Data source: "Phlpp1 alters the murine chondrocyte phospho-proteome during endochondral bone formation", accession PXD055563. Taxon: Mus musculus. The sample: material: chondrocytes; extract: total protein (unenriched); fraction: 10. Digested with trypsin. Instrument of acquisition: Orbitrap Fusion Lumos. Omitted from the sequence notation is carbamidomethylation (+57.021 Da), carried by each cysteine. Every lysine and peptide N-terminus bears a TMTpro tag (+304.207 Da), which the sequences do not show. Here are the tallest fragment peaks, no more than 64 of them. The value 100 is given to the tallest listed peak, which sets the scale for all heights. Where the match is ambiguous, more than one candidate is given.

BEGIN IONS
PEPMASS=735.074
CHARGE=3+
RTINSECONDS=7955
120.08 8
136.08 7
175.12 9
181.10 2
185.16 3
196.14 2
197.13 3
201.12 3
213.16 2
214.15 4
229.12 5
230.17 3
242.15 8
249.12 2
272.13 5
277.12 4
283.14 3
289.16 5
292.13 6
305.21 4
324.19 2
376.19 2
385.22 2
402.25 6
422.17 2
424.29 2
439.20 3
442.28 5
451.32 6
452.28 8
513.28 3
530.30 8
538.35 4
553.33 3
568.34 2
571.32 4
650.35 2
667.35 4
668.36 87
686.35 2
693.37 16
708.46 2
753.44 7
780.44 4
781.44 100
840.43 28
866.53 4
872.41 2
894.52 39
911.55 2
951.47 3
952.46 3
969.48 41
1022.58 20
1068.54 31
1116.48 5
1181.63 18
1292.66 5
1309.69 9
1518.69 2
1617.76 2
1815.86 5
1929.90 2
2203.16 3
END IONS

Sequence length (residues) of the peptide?
Residue count: 15.

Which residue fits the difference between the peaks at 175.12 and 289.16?
The separation is 114.04, consistent with asparagine (N) at residue mass 114.04.

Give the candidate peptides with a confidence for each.
FTDLIQLVEFYQLNR
Reliability: confident, 99%

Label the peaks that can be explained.
y1 = 175.12, y2 = 289.16, y3 = 402.25, y4 = 530.30, y5 = 693.37, y6 = 840.43, y7 = 969.48, y8 = 1068.54, y9 = 1181.63, y10 = 1309.69, b1 = 452.28, b2 = 553.33, b3 = 668.36, b4 = 781.44, b5 = 894.52, b6 = 1022.58, y2-NH3 = 272.13, y3-NH3 = 385.22, y4-NH3 = 513.28, y7-H2O = 951.47, y7-NH3 = 952.46, y10-NH3 = 1292.66, b3-H2O = 650.35, a1 = 424.29, a4 = 753.44, a5 = 866.53, internal LV-CO = 185.16, internal DL-CO = 201.12, internal LV = 213.16, internal IQ-CO = 214.15, internal DL = 229.12, internal IQ = 242.15, internal EF-CO = 249.12, internal EF = 277.12, internal YQ = 292.13, internal VEF = 376.19, internal FYQ = 439.20, imm. F = 120.08, imm. Y = 136.08, whole tag = 305.21

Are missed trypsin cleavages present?
No.

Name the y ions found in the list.
y1, y2, y3, y4, y5, y6, y7, y8, y9 and y10.

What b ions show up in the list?
b1, b2, b3, b4, b5 and b6.

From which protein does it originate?
Growth factor receptor-bound protein 14 (Grb14, Q9JLM9), residues 508 to 522.